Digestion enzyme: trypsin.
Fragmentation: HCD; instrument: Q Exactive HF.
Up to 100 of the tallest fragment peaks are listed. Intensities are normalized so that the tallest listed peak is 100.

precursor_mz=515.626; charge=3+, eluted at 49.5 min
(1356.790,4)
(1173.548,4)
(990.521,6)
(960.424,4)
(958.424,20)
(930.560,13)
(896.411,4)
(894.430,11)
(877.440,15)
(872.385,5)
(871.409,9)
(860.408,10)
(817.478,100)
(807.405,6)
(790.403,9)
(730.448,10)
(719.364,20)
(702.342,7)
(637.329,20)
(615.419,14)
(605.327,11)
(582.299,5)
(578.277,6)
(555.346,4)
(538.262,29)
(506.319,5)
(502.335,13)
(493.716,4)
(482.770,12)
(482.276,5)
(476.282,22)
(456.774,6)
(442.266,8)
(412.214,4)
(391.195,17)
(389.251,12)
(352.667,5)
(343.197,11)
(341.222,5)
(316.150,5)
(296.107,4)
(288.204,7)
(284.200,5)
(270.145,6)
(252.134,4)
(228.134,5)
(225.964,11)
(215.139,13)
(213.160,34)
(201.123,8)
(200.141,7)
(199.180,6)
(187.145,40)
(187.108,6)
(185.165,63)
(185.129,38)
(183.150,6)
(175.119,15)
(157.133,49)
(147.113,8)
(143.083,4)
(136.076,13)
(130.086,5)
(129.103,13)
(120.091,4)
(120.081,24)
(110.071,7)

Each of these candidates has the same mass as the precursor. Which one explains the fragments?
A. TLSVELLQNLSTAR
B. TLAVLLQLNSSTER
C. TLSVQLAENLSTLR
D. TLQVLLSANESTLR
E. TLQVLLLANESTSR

Option D, TLQVLLSANESTLR. b and y ions matched in the spectrum: 2 for A, 2 for B, 5 for C, 13 for D and 7 for E.

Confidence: firm
Assigned peaks: a2 (187.145), y4 (476.282), y6 (719.364), y1 (175.119), y8 (877.440), b2 (215.139), y3 (389.251), b3 (343.197), y5 (605.327), y8-NH3 (860.408), y7 (790.403), b4 (442.266), y2 (288.204), y6-NH3 (702.342), y9 (990.521), b5 (555.346)
Another precursor seems to contribute: VLSDIITLR, charge 2, m/z 515.32; its peaks: b2 (213.160), y4 (502.335), y5 (615.419), y6 (730.448), y7 (817.478), y8 (930.560)